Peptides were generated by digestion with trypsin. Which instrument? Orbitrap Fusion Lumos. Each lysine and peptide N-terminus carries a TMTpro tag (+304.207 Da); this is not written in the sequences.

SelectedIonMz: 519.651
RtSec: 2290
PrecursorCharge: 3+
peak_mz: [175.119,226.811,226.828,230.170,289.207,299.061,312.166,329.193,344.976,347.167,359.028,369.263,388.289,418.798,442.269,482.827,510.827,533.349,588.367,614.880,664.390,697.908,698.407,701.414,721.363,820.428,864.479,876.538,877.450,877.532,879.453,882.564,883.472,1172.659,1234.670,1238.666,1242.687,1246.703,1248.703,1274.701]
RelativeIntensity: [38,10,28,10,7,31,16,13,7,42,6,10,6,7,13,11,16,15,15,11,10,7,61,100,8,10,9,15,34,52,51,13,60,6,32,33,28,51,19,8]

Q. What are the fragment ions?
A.
175.119,y1
329.193,y3
721.363,y6
820.428,y7
369.263,b1^2
418.798,b2^2
482.827,b3^2
533.349,b4^2
614.880,b5^2
312.166,y3-17

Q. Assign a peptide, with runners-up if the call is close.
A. KVQTYPGR (prob. 99%)

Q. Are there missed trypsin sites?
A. The peptide has 1, after K1.